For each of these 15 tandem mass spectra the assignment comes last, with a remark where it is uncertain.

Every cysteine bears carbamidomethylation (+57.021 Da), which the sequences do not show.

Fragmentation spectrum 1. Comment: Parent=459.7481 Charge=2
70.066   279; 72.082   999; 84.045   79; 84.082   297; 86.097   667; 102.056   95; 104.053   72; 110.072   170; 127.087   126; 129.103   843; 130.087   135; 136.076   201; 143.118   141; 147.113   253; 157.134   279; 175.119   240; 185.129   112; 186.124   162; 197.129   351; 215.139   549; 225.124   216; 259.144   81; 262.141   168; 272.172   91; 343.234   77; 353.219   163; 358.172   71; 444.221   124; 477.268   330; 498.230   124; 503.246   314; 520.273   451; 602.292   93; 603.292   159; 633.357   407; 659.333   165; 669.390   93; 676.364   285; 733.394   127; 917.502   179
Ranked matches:
  ELGVSK(+43.01)DK - 0.90
Identified fragments:
70.066   279 unassigned; 72.082   999 imm(V); 84.045   79 imm(E-18); 84.082   297 imm(K-17); 86.097   667 imm(L/I); 102.056   95 a1; 104.053   72 unassigned; 110.072   170 unassigned; 127.087   126 unassigned; 129.103   843 y1-18; 130.087   135 y1-17; 136.076   201 unassigned; 143.118   141 unassigned; 147.113   253 y1; 157.134   279 unassigned; 175.119   240 unassigned; 185.129   112 unassigned; 186.124   162 unassigned; 197.129   351 unassigned; 215.139   549 a2; 225.124   216 b2-18; 259.144   81 internal SK(+43.01); 262.141   168 y2; 272.172   91 unassigned; 343.234   77 unassigned; 353.219   163 unassigned; 358.172   71 unassigned; 444.221   124 unassigned; 477.268   330 unassigned; 498.230   124 unassigned; 503.246   314 y4-17; 520.273   451 y4; 602.292   93 y5-17; 603.292   159 unassigned; 633.357   407 unassigned; 659.333   165 y6-17; 669.390   93 unassigned; 676.364   285 y6; 733.394   127 unassigned; 917.502   179 unassigned

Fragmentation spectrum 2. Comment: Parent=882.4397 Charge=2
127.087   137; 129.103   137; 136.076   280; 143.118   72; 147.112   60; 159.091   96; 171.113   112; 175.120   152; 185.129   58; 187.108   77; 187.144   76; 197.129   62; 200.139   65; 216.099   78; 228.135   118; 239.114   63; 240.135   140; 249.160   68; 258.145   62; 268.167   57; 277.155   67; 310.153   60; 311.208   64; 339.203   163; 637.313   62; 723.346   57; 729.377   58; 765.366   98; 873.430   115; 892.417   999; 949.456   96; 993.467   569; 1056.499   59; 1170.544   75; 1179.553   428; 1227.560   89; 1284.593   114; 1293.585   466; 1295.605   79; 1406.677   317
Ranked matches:
  GLSVLNWTPEAEQYR as its M+1 isotope - 0.99
Identified fragments:
127.087   137 unassigned; 129.103   137 unassigned; 136.076   280 imm(Y); 143.118   72 a2; 147.112   60 unassigned; 159.091   96 imm(W); 171.113   112 b2; 175.120   152 y1; 185.129   58 unassigned; 187.108   77 internal SV; 187.144   76 unassigned; 197.129   62 unassigned; 200.139   65 internal LN-28; 216.099   78 unassigned; 228.135   118 internal LN; 239.114   63 unassigned; 240.135   140 b3-18; 249.160   68 unassigned; 258.145   62 b3; 268.167   57 unassigned; 277.155   67 unassigned; 310.153   60 unassigned; 311.208   64 unassigned; 339.203   163 b4-18; 637.313   62 unassigned; 723.346   57 unassigned; 729.377   58 unassigned; 765.366   98 unassigned; 873.430   115 parent-17(2+); 892.417   999 y7; 949.456   96 unassigned; 993.467   569 y8; 1056.499   59 unassigned; 1170.544   75 unassigned; 1179.553   428 y9; 1227.560   89 unassigned; 1284.593   114 unassigned; 1293.585   466 y10; 1295.605   79 unassigned; 1406.677   317 y11

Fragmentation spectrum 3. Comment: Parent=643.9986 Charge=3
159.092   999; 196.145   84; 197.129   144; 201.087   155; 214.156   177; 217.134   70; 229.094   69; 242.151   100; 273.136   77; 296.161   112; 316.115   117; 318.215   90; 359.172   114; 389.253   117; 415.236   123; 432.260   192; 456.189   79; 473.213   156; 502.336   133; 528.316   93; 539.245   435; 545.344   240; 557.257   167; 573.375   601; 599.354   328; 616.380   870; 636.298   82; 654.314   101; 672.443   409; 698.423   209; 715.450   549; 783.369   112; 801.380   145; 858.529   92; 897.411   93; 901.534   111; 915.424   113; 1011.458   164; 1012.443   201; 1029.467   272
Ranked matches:
  QLAEDPFNNWVALNK(+43.01)K - 0.85
Identified fragments:
159.092   999 imm(W); 196.145   84 unassigned; 197.129   144 unassigned; 201.087   155 internal AE; 214.156   177 a2; 217.134   70 unassigned; 229.094   69 internal NN; 242.151   100 b2; 273.136   77 unassigned; 296.161   112 b3-17; 316.115   117 internal AED; 318.215   90 y2; 359.172   114 internal PFN; 389.253   117 unassigned; 415.236   123 y3-17; 432.260   192 y3; 456.189   79 unassigned; 473.213   156 internal PFNN; 502.336   133 unassigned; 528.316   93 y4-17; 539.245   435 b5-18; 545.344   240 y4; 557.257   167 b5; 573.375   601 unassigned; 599.354   328 y5-17; 616.380   870 y5; 636.298   82 b6-18; 654.314   101 b6; 672.443   409 unassigned; 698.423   209 y6-17; 715.450   549 y6; 783.369   112 b7-18; 801.380   145 b7; 858.529   92 unassigned; 897.411   93 b8-18; 901.534   111 y7; 915.424   113 b8; 1011.458   164 b9-18; 1012.443   201 b9-17; 1029.467   272 b9

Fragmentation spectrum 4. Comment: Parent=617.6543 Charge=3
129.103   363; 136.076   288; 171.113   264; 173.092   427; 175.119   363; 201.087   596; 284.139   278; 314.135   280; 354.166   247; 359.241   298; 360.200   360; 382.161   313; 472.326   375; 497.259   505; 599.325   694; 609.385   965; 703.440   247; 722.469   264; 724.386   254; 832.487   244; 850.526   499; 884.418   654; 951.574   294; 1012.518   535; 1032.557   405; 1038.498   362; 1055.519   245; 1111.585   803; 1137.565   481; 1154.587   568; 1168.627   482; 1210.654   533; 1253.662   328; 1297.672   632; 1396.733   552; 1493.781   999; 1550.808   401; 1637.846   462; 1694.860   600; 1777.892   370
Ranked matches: no reliable match

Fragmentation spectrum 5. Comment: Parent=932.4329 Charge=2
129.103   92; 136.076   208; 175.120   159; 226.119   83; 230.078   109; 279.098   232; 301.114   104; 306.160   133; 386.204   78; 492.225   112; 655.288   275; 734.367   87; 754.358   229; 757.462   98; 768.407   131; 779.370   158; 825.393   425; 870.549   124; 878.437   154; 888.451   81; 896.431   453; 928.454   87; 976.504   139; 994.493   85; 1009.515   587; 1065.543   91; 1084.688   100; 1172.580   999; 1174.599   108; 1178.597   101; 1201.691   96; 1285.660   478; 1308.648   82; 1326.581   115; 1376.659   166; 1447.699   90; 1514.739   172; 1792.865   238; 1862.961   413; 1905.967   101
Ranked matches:
  YDANN(+0.98)IYLAAVYGEMR - 0.50
  YDAN(+0.98)NIYLAAVYGEMR - 0.45
The doubt is over which residue is modified.
Identified fragments (top candidate):
129.103   92 unassigned; 136.076   208 imm(Y); 175.120   159 y1; 226.119   83 unassigned; 230.078   109 internal NN(+0.98); 279.098   232 b2; 301.114   104 internal DAN; 306.160   133 y2; 386.204   78 unassigned; 492.225   112 y4; 655.288   275 y5; 734.367   87 unassigned; 754.358   229 y6; 757.462   98 unassigned; 768.407   131 unassigned; 779.370   158 unassigned; 825.393   425 y7; 870.549   124 unassigned; 878.437   154 unassigned; 888.451   81 unassigned; 896.431   453 y8; 928.454   87 unassigned; 976.504   139 unassigned; 994.493   85 unassigned; 1009.515   587 y9; 1065.543   91 unassigned; 1084.688   100 unassigned; 1172.580   999 y10; 1174.599   108 unassigned; 1178.597   101 unassigned; 1201.691   96 unassigned; 1285.660   478 y11; 1308.648   82 unassigned; 1326.581   115 unassigned; 1376.659   166 unassigned; 1447.699   90 unassigned; 1514.739   172 y13; 1792.865   238 unassigned; 1862.961   413 unassigned; 1905.967   101 unassigned

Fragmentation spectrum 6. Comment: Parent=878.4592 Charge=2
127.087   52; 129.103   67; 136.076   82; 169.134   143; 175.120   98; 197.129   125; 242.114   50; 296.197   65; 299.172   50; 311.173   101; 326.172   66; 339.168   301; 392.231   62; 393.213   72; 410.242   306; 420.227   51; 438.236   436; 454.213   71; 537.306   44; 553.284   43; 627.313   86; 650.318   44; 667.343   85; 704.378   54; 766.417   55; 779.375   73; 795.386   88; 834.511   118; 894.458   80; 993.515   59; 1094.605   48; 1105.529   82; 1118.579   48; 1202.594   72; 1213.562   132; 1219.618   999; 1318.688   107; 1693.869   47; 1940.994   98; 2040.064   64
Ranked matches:
  (+27.99)-VNPVVPEVVNQVCFK - 0.90
Identified fragments:
127.087   52 unassigned; 129.103   67 y1-18; 136.076   82 unassigned; 169.134   143 internal PV-28; 175.120   98 unassigned; 197.129   125 internal PV; 242.114   50 b2; 296.197   65 internal PVV; 299.172   50 unassigned; 311.173   101 a3; 326.172   66 internal VPE; 339.168   301 b3; 392.231   62 unassigned; 393.213   72 unassigned; 410.242   306 a4; 420.227   51 b4-18; 438.236   436 b4; 454.213   71 y3; 537.306   44 b5; 553.284   43 y4; 627.313   86 unassigned; 650.318   44 unassigned; 667.343   85 internal PEVVNQ; 704.378   54 unassigned; 766.417   55 unassigned; 779.375   73 unassigned; 795.386   88 y6; 834.511   118 unassigned; 894.458   80 y7; 993.515   59 y8; 1094.605   48 unassigned; 1105.529   82 y9-17; 1118.579   48 unassigned; 1202.594   72 y10-17; 1213.562   132 unassigned; 1219.618   999 y10; 1318.688   107 y11; 1693.869   47 unassigned; 1940.994   98 unassigned; 2040.064   64 unassigned

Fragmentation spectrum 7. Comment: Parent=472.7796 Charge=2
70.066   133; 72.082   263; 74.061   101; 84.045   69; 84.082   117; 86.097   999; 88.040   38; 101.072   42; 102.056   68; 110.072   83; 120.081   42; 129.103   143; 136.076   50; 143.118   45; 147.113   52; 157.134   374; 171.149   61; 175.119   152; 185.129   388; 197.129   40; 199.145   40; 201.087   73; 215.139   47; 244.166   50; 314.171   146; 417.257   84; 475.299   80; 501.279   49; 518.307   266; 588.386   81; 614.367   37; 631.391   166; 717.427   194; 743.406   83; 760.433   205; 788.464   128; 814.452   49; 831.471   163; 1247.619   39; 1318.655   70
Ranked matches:
  IAELTAK(+43.01)R - 0.90
Identified fragments:
70.066   133 unassigned; 72.082   263 unassigned; 74.061   101 imm(T); 84.045   69 imm(E-18); 84.082   117 unassigned; 86.097   999 imm(L/I); 88.040   38 unassigned; 101.072   42 unassigned; 102.056   68 imm(E); 110.072   83 unassigned; 120.081   42 unassigned; 129.103   143 unassigned; 136.076   50 unassigned; 143.118   45 unassigned; 147.113   52 unassigned; 157.134   374 a2; 171.149   61 unassigned; 175.119   152 y1; 185.129   388 b2; 197.129   40 internal LT-18; 199.145   40 unassigned; 201.087   73 internal AE; 215.139   47 internal LT; 244.166   50 unassigned; 314.171   146 b3; 417.257   84 y3; 475.299   80 unassigned; 501.279   49 y4-17; 518.307   266 y4; 588.386   81 unassigned; 614.367   37 y5-17; 631.391   166 y5; 717.427   194 unassigned; 743.406   83 y6-17; 760.433   205 y6; 788.464   128 unassigned; 814.452   49 unassigned; 831.471   163 y7; 1247.619   39 unassigned; 1318.655   70 unassigned

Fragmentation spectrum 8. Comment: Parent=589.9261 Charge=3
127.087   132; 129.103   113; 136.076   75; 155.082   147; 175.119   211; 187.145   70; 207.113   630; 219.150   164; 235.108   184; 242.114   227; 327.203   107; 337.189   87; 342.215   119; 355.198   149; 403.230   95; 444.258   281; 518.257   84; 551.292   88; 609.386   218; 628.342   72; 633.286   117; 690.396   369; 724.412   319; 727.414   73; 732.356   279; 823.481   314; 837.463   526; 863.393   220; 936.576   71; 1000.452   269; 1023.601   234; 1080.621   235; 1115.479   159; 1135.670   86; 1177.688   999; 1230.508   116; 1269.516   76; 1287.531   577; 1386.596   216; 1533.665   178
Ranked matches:
  SFFVGN(+0.98)DHMVDDVER - 0.98
Identified fragments:
127.087   132 unassigned; 129.103   113 unassigned; 136.076   75 unassigned; 155.082   147 unassigned; 175.119   211 y1; 187.145   70 unassigned; 207.113   630 a2; 219.150   164 unassigned; 235.108   184 b2; 242.114   227 unassigned; 327.203   107 unassigned; 337.189   87 unassigned; 342.215   119 unassigned; 355.198   149 unassigned; 403.230   95 y3; 444.258   281 unassigned; 518.257   84 y4; 551.292   88 unassigned; 609.386   218 unassigned; 628.342   72 unassigned; 633.286   117 y5; 690.396   369 unassigned; 724.412   319 unassigned; 727.414   73 unassigned; 732.356   279 y6; 823.481   314 unassigned; 837.463   526 unassigned; 863.393   220 y7; 936.576   71 unassigned; 1000.452   269 y8; 1023.601   234 unassigned; 1080.621   235 unassigned; 1115.479   159 y9; 1135.670   86 unassigned; 1177.688   999 unassigned; 1230.508   116 y10; 1269.516   76 y11-18; 1287.531   577 y11; 1386.596   216 y12; 1533.665   178 y13

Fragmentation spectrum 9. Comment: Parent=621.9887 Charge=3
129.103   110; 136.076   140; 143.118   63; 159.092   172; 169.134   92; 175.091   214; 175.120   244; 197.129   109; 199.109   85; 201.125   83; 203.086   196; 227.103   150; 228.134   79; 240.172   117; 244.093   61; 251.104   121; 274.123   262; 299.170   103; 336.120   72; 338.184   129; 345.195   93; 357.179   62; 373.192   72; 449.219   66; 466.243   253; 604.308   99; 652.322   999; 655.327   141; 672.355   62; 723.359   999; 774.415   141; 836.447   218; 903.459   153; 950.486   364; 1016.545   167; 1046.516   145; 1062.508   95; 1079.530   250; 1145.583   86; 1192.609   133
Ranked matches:
  MAAVQK(+43.01)LENLAWQYR - 0.90
Identified fragments:
129.103   110 unassigned; 136.076   140 imm(Y); 143.118   63 unassigned; 159.092   172 imm(W); 169.134   92 unassigned; 175.091   214 a2; 175.120   244 y1; 197.129   109 unassigned; 199.109   85 unassigned; 201.125   83 unassigned; 203.086   196 b2; 227.103   150 unassigned; 228.134   79 internal VQ; 240.172   117 unassigned; 244.093   61 internal EN; 251.104   121 unassigned; 274.123   262 b3; 299.170   103 internal AVQ; 336.120   72 unassigned; 338.184   129 y2; 345.195   93 a4; 357.179   62 internal LEN; 373.192   72 b4; 449.219   66 y3-17; 466.243   253 y3; 604.308   99 unassigned; 652.322   999 y4; 655.327   141 b6-17; 672.355   62 b6; 723.359   999 y5; 774.415   141 unassigned; 836.447   218 y6; 903.459   153 unassigned; 950.486   364 y7; 1016.545   167 unassigned; 1046.516   145 unassigned; 1062.508   95 y8-17; 1079.530   250 y8; 1145.583   86 unassigned; 1192.609   133 y9

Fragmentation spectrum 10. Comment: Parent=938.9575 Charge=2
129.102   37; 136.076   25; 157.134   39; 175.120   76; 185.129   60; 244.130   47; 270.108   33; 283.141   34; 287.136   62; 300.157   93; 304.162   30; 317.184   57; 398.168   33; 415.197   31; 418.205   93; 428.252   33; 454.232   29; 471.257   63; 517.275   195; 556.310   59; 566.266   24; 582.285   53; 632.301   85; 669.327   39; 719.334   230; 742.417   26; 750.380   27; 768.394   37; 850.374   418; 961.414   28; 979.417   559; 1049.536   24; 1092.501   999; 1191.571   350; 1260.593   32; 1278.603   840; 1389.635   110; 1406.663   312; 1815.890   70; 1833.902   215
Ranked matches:
  LADK(+43.01)QSVLEMSDVNER - 0.90
Identified fragments:
129.102   37 unassigned; 136.076   25 unassigned; 157.134   39 a2; 175.120   76 y1; 185.129   60 b2; 244.130   47 unassigned; 270.108   33 unassigned; 283.141   34 unassigned; 287.136   62 y2-17; 300.157   93 b3; 304.162   30 y2; 317.184   57 unassigned; 398.168   33 unassigned; 415.197   31 internal DK(+43.01)Q; 418.205   93 y3; 428.252   33 internal QSVL; 454.232   29 b4-17; 471.257   63 b4; 517.275   195 y4; 556.310   59 unassigned; 566.266   24 unassigned; 582.285   53 b5-17; 632.301   85 y5; 669.327   39 b6-17; 719.334   230 y6; 742.417   26 unassigned; 750.380   27 unassigned; 768.394   37 b7-17; 850.374   418 y7; 961.414   28 y8-18; 979.417   559 y8; 1049.536   24 unassigned; 1092.501   999 y9; 1191.571   350 y10; 1260.593   32 y11-18; 1278.603   840 y11; 1389.635   110 y12-17; 1406.663   312 y12; 1815.890   70 unassigned; 1833.902   215 unassigned

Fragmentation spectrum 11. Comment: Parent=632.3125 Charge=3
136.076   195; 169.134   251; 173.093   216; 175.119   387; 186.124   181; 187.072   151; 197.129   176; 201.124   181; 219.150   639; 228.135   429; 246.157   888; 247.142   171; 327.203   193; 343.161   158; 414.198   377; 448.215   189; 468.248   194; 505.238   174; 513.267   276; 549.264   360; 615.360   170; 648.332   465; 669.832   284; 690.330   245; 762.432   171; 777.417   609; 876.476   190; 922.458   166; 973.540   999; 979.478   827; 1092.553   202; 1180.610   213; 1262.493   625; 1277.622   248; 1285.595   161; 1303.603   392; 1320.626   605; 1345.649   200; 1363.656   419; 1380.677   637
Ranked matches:
  MTEAM(+15.99)KITLTTQ(+0.98)PADAR - 0.35
  M(+15.99)TEAMKITLTTQ(+0.98)PADAR - 0.20
The doubt is over which residue is modified.
Identified fragments (top candidate):
136.076   195 unassigned; 169.134   251 unassigned; 173.093   216 unassigned; 175.119   387 y1; 186.124   181 unassigned; 187.072   151 unassigned; 197.129   176 unassigned; 201.124   181 unassigned; 219.150   639 unassigned; 228.135   429 unassigned; 246.157   888 y2; 247.142   171 unassigned; 327.203   193 unassigned; 343.161   158 y3-18; 414.198   377 y4-18; 448.215   189 unassigned; 468.248   194 unassigned; 505.238   174 unassigned; 513.267   276 unassigned; 549.264   360 unassigned; 615.360   170 unassigned; 648.332   465 unassigned; 669.832   284 unassigned; 690.330   245 unassigned; 762.432   171 unassigned; 777.417   609 unassigned; 876.476   190 unassigned; 922.458   166 b8; 973.540   999 unassigned; 979.478   827 unassigned; 1092.553   202 unassigned; 1180.610   213 unassigned; 1262.493   625 unassigned; 1277.622   248 unassigned; 1285.595   161 unassigned; 1303.603   392 unassigned; 1320.626   605 unassigned; 1345.649   200 unassigned; 1363.656   419 unassigned; 1380.677   637 unassigned

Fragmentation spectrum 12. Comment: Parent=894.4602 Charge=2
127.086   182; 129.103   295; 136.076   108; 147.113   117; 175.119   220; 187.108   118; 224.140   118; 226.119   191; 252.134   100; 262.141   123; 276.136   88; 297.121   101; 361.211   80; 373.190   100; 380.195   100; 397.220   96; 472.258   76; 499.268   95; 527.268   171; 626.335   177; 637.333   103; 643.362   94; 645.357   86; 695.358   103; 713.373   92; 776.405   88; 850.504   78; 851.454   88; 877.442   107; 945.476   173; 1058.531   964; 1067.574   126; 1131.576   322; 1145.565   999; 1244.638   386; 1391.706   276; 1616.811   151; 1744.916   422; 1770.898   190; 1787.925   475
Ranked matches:
  K(+43.01)PQFVSPGQMGNIVDK - 0.85
Identified fragments:
127.086   182 unassigned; 129.103   295 y1-18; 136.076   108 unassigned; 147.113   117 y1; 175.119   220 unassigned; 187.108   118 internal VS; 224.140   118 unassigned; 226.119   191 internal PQ; 252.134   100 b2-17; 262.141   123 y2; 276.136   88 internal QF; 297.121   101 unassigned; 361.211   80 y3; 373.190   100 internal PQF; 380.195   100 b3-17; 397.220   96 b3; 472.258   76 internal PQFV; 499.268   95 unassigned; 527.268   171 b4-17; 626.335   177 b5-17; 637.333   103 unassigned; 643.362   94 b5; 645.357   86 y6; 695.358   103 unassigned; 713.373   92 b6-17; 776.405   88 y7; 850.504   78 unassigned; 851.454   88 unassigned; 877.442   107 unassigned; 945.476   173 unassigned; 1058.531   964 y10; 1067.574   126 unassigned; 1131.576   322 unassigned; 1145.565   999 y11; 1244.638   386 y12; 1391.706   276 y13; 1616.811   151 y15; 1744.916   422 unassigned; 1770.898   190 unassigned; 1787.925   475 parent

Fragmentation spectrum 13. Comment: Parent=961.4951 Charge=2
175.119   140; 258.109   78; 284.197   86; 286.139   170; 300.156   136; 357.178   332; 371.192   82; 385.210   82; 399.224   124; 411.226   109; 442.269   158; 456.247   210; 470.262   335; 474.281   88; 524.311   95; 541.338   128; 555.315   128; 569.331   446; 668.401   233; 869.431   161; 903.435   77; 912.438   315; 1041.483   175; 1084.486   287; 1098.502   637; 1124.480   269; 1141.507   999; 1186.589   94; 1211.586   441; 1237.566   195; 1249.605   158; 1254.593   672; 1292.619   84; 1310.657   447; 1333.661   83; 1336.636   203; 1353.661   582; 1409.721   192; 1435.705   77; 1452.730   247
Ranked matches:
  GLDALVVIGGDGSYMGAK(+43.01)R - 0.85
Identified fragments:
175.119   140 y1; 258.109   78 unassigned; 284.197   86 internal ALV; 286.139   170 b3; 300.156   136 internal LDA; 357.178   332 b4; 371.192   82 unassigned; 385.210   82 unassigned; 399.224   124 internal DALV; 411.226   109 unassigned; 442.269   158 a5; 456.247   210 unassigned; 470.262   335 b5; 474.281   88 y4; 524.311   95 unassigned; 541.338   128 a6; 555.315   128 unassigned; 569.331   446 b6; 668.401   233 b7; 869.431   161 unassigned; 903.435   77 unassigned; 912.438   315 y8; 1041.483   175 unassigned; 1084.486   287 y10; 1098.502   637 unassigned; 1124.480   269 y11-17; 1141.507   999 y11; 1186.589   94 unassigned; 1211.586   441 unassigned; 1237.566   195 y12-17; 1249.605   158 unassigned; 1254.593   672 y12; 1292.619   84 unassigned; 1310.657   447 unassigned; 1333.661   83 unassigned; 1336.636   203 y13-17; 1353.661   582 y13; 1409.721   192 unassigned; 1435.705   77 y14-17; 1452.730   247 y14

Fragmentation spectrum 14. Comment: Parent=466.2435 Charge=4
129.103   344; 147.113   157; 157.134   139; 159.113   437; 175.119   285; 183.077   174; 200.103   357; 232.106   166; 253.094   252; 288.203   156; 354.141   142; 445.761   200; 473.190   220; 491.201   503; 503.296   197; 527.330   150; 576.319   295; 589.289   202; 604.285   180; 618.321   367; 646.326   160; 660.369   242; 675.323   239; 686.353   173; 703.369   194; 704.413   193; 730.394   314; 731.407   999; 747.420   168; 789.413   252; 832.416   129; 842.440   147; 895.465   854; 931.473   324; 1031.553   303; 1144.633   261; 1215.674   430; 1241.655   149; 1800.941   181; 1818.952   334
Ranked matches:
  DHTHLALNK(+43.01)EDEKIR - 0.50
  DHTHLALNKEDEK(+43.01)IR - 0.25
The doubt is over which residue is modified.
Identified fragments (top candidate):
129.103   344 unassigned; 147.113   157 unassigned; 157.134   139 unassigned; 159.113   437 unassigned; 175.119   285 y1; 183.077   174 unassigned; 200.103   357 unassigned; 232.106   166 unassigned; 253.094   252 b2; 288.203   156 y2; 354.141   142 b3; 445.761   200 unassigned; 473.190   220 b4-18; 491.201   503 b4; 503.296   197 unassigned; 527.330   150 y4-18; 576.319   295 unassigned; 589.289   202 unassigned; 604.285   180 b5; 618.321   367 unassigned; 646.326   160 unassigned; 660.369   242 y5; 675.323   239 b6; 686.353   173 unassigned; 703.369   194 unassigned; 704.413   193 unassigned; 730.394   314 unassigned; 731.407   999 unassigned; 747.420   168 unassigned; 789.413   252 y6; 832.416   129 unassigned; 842.440   147 unassigned; 895.465   854 unassigned; 931.473   324 parent(2+); 1031.553   303 unassigned; 1144.633   261 unassigned; 1215.674   430 unassigned; 1241.655   149 y10-17; 1800.941   181 unassigned; 1818.952   334 unassigned

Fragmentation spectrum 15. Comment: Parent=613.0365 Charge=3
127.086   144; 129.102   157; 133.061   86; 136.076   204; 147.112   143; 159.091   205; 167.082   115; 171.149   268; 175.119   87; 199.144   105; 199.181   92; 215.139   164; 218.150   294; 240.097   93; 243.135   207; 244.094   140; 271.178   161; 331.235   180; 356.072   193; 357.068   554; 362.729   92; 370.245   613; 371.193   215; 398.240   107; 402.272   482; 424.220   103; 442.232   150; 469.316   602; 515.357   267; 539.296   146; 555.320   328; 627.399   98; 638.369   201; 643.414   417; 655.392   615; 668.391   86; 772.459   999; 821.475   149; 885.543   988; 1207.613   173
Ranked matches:
  VVK(+43.01)VWPSILEQIAIAK - 0.80
  (+43.01)-VVKVWPSILEQIAIAK - 0.10
The doubt is over which residue is modified.
Identified fragments (top candidate):
127.086   144 unassigned; 129.102   157 y1-18; 133.061   86 unassigned; 136.076   204 unassigned; 147.112   143 y1; 159.091   205 imm(W); 167.082   115 unassigned; 171.149   268 a2; 175.119   87 unassigned; 199.144   105 b2; 199.181   92 unassigned; 215.139   164 internal LE-28; 218.150   294 y2; 240.097   93 unassigned; 243.135   207 internal LE; 244.094   140 unassigned; 271.178   161 internal VK(+43.01); 331.235   180 y3; 356.072   193 unassigned; 357.068   554 unassigned; 362.729   92 unassigned; 370.245   613 b3; 371.193   215 internal LEQ; 398.240   107 unassigned; 402.272   482 y4; 424.220   103 unassigned; 442.232   150 internal EQIA; 469.316   602 b4; 515.357   267 y5; 539.296   146 unassigned; 555.320   328 unassigned; 627.399   98 a5; 638.369   201 b5-17; 643.414   417 y6; 655.392   615 b5; 668.391   86 unassigned; 772.459   999 y7; 821.475   149 b7-18; 885.543   988 y8; 1207.613   173 unassigned

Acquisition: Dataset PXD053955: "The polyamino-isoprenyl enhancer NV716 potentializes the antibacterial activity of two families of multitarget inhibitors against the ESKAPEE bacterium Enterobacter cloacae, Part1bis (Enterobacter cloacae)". This sample is of Enterobacter cloacae origin. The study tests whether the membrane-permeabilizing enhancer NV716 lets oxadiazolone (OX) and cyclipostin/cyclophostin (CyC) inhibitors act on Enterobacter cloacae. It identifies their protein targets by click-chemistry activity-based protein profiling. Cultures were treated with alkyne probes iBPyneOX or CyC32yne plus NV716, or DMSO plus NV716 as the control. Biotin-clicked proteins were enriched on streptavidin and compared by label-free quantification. The protease here was trypsin. Instrument of acquisition: Q Exactive Plus. Fragment peaks have been charge-reduced to 1+ wherever their charge could be determined.